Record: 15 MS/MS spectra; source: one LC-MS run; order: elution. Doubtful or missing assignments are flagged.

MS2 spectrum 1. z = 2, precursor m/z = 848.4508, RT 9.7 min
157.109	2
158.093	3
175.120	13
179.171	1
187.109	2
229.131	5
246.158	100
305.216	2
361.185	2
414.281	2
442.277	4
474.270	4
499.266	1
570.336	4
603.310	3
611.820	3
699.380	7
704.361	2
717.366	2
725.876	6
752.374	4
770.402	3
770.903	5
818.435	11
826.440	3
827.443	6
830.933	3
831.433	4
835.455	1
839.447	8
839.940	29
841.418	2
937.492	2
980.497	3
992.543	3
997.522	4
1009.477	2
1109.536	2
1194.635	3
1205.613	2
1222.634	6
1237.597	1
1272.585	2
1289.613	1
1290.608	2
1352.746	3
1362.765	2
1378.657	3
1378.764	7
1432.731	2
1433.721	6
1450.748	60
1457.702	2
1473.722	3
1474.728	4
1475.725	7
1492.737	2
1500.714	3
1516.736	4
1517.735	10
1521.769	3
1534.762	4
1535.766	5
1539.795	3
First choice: [TMTpro]-HQEHRTEIDAR, firm, 99%
Assignments:
157.11	y1-H2O
158.09	y1-NH3
175.12	y1
229.13	y2-NH3
246.16	y2
305.22	whole tag
361.19	y3
414.28	a1
442.28	b1
474.27	y4
499.27	y8++
570.34	b2
603.31	y5
611.82	b7++
699.38	b3
704.36	y6
717.37	b9-NH3++
725.88	b9++
818.44	b4-H2O
839.45	parent-H2O++
839.94	parent-NH3++
980.50	y8-NH3
992.54	b5
997.52	y8
1109.54	y9-NH3
1194.64	a7
1205.61	b7-NH3
1222.63	b7
1237.60	y10-NH3
1432.73	b9-H2O
1433.72	b9-NH3
1450.75	b9

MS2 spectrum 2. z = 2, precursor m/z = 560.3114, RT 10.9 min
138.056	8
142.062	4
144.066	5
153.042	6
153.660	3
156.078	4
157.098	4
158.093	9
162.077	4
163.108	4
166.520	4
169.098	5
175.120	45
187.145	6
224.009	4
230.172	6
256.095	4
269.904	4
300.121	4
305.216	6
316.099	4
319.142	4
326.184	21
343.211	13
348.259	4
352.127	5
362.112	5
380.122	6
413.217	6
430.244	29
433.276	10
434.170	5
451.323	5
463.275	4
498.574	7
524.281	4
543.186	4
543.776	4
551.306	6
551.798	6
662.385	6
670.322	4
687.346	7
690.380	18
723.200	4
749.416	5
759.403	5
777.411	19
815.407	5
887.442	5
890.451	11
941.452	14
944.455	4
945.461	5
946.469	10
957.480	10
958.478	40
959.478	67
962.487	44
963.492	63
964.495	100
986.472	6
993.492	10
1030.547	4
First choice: [TMTpro]-QQESPAR, fair, 80%
Assignments:
158.09	y1-NH3
175.12	y1
305.22	whole tag
326.18	y3-NH3
343.21	y3
413.22	y4-NH3
430.24	y4
433.28	b1
551.31	parent-H2O++
551.80	parent-NH3++
662.39	a3
670.32	y6-NH3
687.35	y6
690.38	b3
749.42	a4
759.40	b4-H2O
777.41	b4

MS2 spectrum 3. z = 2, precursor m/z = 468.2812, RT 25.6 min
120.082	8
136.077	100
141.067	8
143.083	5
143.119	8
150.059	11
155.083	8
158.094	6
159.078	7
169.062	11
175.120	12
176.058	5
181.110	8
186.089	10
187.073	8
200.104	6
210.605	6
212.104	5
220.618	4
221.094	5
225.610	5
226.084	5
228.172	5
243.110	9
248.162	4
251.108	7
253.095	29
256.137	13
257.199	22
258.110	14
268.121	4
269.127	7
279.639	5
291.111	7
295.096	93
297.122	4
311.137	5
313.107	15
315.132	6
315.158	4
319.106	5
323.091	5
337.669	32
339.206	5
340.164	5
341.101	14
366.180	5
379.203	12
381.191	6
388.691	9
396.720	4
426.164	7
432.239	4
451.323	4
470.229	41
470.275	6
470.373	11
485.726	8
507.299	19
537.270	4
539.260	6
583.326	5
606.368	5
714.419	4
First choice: [Acetyl]-GSAGGLK[TMTpro], speculative, 30%
Assignments:
159.08	a2
169.06	b2-H2O
187.07	b2
258.11	b3
297.12	b4-H2O
315.13	b4
451.32	y1

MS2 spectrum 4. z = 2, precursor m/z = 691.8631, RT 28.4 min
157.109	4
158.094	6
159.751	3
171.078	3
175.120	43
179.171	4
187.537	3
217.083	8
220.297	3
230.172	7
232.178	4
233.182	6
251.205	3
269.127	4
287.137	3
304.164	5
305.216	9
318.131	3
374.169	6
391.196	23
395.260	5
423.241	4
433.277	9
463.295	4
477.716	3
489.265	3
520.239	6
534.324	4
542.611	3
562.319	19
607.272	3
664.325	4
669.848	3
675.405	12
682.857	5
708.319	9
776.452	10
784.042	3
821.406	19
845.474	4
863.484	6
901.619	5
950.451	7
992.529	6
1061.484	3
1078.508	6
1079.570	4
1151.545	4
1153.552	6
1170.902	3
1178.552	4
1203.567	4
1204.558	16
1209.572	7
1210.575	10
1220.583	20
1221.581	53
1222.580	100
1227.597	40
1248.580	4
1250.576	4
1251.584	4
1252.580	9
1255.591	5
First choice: [TMTpro]-QELTSESER, firm, 99%
Assignments:
157.11	y1-H2O
158.09	y1-NH3
175.12	y1
287.14	y2-NH3
304.16	y2
305.22	whole tag
318.13	internal TSE
374.17	y3-NH3
391.20	y3
433.28	b1
520.24	y4
534.32	a2
562.32	b2
607.27	y5
675.41	b3
682.86	parent-H2O++
708.32	y6
776.45	b4
821.41	y7
845.47	b5-H2O
863.48	b5
950.45	y8
992.53	b6
1079.57	b7

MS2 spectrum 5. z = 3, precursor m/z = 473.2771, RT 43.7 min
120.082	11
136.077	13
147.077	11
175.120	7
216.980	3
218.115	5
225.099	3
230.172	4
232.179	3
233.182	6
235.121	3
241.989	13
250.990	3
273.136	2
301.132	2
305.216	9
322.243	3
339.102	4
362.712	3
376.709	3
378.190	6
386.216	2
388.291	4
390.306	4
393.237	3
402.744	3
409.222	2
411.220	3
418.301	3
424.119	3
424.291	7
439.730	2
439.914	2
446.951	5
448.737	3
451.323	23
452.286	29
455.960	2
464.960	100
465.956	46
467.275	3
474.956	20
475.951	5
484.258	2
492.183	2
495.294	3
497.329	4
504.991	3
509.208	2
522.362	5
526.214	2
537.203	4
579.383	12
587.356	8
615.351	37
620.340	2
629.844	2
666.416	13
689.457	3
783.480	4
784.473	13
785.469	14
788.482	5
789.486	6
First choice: [TMTpro]-FYHSGAK[TMTpro], good, 90%
Assignments:
120.08	imm F
136.08	imm Y
305.22	whole tag
376.71	b3++
393.24	y5-H2O++
411.22	b4-H2O++
424.29	a1
439.73	b5-H2O++
448.74	b5++
451.32	y1
452.29	b1
467.28	parent-H2O+++
484.26	b6++
522.36	y2
579.38	y3
587.36	a2
615.35	b2
666.42	y4
785.47	y5-H2O

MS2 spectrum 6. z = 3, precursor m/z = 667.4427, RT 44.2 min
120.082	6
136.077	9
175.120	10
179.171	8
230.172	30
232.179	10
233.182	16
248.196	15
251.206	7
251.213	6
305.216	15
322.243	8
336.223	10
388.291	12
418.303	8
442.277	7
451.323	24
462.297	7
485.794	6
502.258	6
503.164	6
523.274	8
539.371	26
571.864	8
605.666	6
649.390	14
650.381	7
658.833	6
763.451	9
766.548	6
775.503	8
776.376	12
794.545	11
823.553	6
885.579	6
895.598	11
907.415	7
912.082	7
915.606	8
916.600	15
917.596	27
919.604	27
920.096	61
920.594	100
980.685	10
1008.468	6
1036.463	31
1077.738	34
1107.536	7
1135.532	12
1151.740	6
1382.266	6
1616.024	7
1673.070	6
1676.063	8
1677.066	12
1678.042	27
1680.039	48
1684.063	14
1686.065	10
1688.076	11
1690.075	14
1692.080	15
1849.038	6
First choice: [TMTpro]-GK[TMTpro]EPPK[TMTpro]K[TMTpro], tentative, 50%
Assignments:
305.22	whole tag
451.32	y1
462.30	b3++
539.37	y4++
766.55	a2
775.50	b6++
794.55	b2
895.60	a3
980.69	y3
1077.74	y4

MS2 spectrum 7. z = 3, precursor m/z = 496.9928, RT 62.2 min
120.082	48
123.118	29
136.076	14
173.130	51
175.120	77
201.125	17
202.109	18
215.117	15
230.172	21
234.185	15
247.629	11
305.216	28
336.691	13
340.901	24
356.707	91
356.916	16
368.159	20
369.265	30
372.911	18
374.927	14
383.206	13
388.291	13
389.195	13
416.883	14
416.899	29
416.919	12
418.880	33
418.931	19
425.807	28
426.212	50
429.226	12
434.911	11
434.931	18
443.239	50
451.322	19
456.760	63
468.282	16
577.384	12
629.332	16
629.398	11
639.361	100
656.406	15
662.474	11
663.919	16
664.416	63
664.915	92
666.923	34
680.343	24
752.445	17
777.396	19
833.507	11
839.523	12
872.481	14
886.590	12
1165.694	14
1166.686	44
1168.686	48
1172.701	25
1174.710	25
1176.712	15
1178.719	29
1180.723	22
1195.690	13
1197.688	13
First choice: [TMTpro]-K[TMTpro]IPVPGNR, good, 90%
Assignments:
175.12	y1
305.22	whole tag
369.27	b1++
425.81	b2++
426.21	y4-NH3
443.24	y4
639.36	y6
752.45	y7

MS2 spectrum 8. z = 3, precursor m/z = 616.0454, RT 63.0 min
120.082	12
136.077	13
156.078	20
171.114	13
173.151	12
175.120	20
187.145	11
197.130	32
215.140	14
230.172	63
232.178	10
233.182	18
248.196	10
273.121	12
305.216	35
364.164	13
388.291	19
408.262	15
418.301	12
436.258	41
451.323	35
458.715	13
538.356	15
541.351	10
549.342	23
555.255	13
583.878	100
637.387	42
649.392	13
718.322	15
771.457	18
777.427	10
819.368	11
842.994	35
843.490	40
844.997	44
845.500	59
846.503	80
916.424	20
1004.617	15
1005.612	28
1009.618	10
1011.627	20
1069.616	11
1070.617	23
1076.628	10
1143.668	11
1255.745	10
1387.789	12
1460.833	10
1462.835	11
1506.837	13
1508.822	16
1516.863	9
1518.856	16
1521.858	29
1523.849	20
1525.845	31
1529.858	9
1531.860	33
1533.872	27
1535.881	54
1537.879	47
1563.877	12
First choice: [TMTpro]-MINNK[TMTpro]GEK[TMTpro], good, 90%
Assignments:
305.22	whole tag
408.26	a1
436.26	b1
451.32	y1
549.34	b2
637.39	y3
649.39	y6++
777.43	b4

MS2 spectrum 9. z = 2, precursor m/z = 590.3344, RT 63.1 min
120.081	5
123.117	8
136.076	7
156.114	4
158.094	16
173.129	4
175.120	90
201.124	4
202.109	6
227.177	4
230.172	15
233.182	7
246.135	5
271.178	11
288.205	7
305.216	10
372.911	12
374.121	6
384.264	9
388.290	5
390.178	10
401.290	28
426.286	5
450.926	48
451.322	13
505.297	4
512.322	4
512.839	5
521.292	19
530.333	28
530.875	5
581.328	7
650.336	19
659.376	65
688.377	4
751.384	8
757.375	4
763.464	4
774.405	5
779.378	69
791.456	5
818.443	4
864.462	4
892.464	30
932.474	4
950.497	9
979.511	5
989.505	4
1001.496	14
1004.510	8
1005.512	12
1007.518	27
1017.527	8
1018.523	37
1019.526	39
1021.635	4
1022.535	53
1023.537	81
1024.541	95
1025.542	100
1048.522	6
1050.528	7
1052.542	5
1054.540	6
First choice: [TMTpro]-TDEELLR, firm, 99%
Assignments:
158.09	y1-NH3
175.12	y1
271.18	y2-NH3
288.21	y2
305.22	whole tag
374.12	internal DEE
384.26	y3-NH3
401.29	y3
512.32	y4-H2O
521.29	b2
530.33	y4
581.33	parent-H2O++
650.34	b3
659.38	y5
751.38	a4
757.38	y6-NH3
774.41	y6
779.38	b4
892.46	b5

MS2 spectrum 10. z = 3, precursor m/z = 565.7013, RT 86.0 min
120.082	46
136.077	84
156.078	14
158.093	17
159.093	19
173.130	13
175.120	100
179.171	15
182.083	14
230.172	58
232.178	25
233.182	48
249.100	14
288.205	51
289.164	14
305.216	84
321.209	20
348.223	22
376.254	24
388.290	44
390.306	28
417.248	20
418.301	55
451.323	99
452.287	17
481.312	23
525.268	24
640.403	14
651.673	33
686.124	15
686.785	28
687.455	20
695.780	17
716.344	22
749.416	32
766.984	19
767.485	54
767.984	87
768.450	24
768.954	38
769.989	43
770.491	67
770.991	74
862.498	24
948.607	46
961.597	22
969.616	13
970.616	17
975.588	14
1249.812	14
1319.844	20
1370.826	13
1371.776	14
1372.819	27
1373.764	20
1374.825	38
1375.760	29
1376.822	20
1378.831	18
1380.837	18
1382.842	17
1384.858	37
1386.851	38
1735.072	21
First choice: [TMTpro]-AAGTSGLILK[TMTpro]R, good, 90%
Assignments:
158.09	y1-NH3
175.12	y1
305.22	whole tag
376.25	b1
749.42	b6
862.50	b7
975.59	b8
1319.84	y10

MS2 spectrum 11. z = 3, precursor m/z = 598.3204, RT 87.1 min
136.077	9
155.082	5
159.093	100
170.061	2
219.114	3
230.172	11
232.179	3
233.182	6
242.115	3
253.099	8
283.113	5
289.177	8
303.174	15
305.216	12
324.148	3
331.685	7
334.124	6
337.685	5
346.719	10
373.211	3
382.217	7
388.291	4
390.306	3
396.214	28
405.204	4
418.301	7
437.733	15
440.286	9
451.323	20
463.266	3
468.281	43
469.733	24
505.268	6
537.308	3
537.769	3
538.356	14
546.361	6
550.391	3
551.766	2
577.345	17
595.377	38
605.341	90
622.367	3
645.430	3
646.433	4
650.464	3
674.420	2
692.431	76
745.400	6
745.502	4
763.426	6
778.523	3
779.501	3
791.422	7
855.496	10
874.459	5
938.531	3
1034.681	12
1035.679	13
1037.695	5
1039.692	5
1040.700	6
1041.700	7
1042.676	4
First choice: [TMTpro]-YHWM[Oxidation]YPGSK[TMTpro], firm, 99%
Assignments:
136.08	imm Y
155.08	internal PG
159.09	imm W
242.12	internal PGS
303.17	b2++
305.22	whole tag
324.15	internal HW
334.12	internal WM[Oxidation]
346.72	y4++
396.21	b3++
440.29	a1
451.32	y1
468.28	b1
469.73	b4++
538.36	y2
577.35	a2
595.38	y3
605.34	b2
674.42	y4-H2O
692.43	y4
763.43	a3
791.42	b3
855.50	y5
874.46	b4-CH4SO
938.53	y6-CH4SO

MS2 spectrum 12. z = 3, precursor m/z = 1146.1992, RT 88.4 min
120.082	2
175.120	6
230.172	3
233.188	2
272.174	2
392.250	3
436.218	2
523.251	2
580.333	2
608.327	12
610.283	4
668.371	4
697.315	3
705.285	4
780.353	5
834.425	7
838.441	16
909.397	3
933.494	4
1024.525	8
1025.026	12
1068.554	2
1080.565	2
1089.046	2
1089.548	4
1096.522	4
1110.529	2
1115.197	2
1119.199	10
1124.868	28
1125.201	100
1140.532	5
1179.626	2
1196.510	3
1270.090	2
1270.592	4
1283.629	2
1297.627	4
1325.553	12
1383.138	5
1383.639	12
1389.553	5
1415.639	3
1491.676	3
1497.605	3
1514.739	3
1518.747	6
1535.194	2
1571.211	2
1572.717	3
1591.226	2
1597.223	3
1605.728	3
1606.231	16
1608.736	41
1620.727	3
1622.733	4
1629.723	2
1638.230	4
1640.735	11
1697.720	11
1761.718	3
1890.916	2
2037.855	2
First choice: [TMTpro]-SSEPEVFVRPQDSIGDEASEEM[Oxidation]SSSSSSR, firm, 99%
Assignments:
120.08	imm F
175.12	y1
392.25	b1
436.22	y4
523.25	y5
580.33	a3
608.33	b3
610.28	y6
668.37	b9++
697.32	y7
780.35	y8-CH4SO
834.43	b5
838.44	b12++
909.40	y9-CH4SO
933.49	b6
1024.53	b16++
1025.03	b16++ 13C
1080.57	b7
1089.05	b17++
1089.55	b17++ 13C
1124.87	parent-CH4SO+++
1125.20	parent-CH4SO+++ 13C
1140.53	parent-NH3+++
1179.63	b8
1196.51	y12-CH4SO
1325.55	y13-CH4SO
1389.55	y13
1497.61	y15-CH4SO
1622.73	b28-H2O++
1697.72	y17-CH4SO
1761.72	y17
2037.86	y20-CH4SO

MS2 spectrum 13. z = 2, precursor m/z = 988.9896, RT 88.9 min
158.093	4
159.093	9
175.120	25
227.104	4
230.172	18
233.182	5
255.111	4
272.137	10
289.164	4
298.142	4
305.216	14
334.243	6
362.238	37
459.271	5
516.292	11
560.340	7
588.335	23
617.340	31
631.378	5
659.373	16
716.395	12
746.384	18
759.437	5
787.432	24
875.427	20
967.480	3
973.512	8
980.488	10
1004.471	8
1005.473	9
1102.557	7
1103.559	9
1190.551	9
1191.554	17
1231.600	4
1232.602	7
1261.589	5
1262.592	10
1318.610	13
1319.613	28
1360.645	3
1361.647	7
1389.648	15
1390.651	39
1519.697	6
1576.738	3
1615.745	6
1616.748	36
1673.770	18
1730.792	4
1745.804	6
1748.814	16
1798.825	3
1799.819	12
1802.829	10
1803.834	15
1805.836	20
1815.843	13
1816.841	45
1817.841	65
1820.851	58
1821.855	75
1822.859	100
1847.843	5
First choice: [TMTpro]-GPEAGAWEEETGGLNR, firm, 99%
Assignments:
158.09	y1-NH3
159.09	imm W
175.12	y1
272.14	y2-NH3
289.16	y2
298.14	internal PEA
305.22	whole tag
334.24	a1
362.24	b1
459.27	y4
516.29	y5
560.34	a3
588.34	b3
617.34	y6
631.38	a4
659.37	b4
716.40	b5
746.38	y7
759.44	a6
787.43	b6
875.43	y8
973.51	b7
980.49	parent-NH3++
1004.47	y9
1005.47	y9 13C
1102.56	b8
1103.56	b8 13C
1190.55	y10
1231.60	b9
1261.59	y11
1318.61	y12
1360.65	b10
1389.65	y13
1615.75	y15

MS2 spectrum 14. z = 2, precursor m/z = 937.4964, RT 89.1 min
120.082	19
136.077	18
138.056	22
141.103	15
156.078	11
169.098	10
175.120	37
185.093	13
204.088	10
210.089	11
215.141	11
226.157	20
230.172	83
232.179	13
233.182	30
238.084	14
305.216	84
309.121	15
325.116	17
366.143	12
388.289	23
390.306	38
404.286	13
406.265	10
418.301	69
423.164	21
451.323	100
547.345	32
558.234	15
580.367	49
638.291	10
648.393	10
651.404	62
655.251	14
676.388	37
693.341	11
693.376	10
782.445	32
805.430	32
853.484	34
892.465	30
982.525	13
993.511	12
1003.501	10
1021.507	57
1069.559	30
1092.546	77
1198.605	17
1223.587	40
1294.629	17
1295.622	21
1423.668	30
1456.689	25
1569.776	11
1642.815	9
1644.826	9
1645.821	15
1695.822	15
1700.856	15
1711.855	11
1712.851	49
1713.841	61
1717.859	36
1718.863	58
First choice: [TMTpro]-IEEESEAMAEK[TMTpro], firm, 99%
Assignments:
305.22	whole tag
390.31	a1
418.30	b1
451.32	y1
547.35	b2
580.37	y2
648.39	a3
651.40	y3
676.39	b3
782.45	y4
805.43	b4
853.48	y5
892.47	b5
982.53	y6
993.51	a6
1003.50	b6-H2O
1021.51	b6
1069.56	y7
1092.55	b7
1198.61	y8
1223.59	b8
1294.63	b9
1295.62	b9 13C
1423.67	b10
1456.69	y10

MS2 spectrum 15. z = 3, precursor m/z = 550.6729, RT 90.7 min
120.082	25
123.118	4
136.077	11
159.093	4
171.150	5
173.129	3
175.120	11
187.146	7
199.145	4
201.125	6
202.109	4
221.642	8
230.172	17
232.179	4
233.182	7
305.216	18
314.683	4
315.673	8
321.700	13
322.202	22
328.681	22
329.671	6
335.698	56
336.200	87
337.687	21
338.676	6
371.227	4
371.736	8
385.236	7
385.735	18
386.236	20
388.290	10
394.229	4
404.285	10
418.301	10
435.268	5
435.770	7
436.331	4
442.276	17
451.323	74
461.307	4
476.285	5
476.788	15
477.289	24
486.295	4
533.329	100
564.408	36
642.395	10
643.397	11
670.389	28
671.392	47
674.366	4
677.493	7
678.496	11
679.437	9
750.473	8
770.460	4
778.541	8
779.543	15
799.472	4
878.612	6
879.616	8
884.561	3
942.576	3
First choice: [TMTpro]-HMTLLADLK[TMTpro], firm, 99%
Assignments:
221.64	b1++
305.22	whole tag
328.68	b3-H2O++
337.69	b3++
394.23	b4++
442.28	b1
451.32	y1
477.29	b6-H2O++
486.30	b6++
564.41	y2
674.37	b3
679.44	y3
750.47	y4

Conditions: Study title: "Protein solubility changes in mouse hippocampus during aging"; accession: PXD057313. The sample was sourced from Mus musculus. The study examines how protein solubility changes in the mouse hippocampus during aging, profiling soluble and insoluble protein fractions. Samples from different ages and fractions were labelled with 18-plex TMT, pooled, and fractionated by basic pH reverse phase chromatography, so each run holds all conditions. Sample details: run type: fraction series; material: hippocampus; fraction: 14. Digestion: trypsin. Instrument: Orbitrap Exploris 480 (fragmentation by HCD).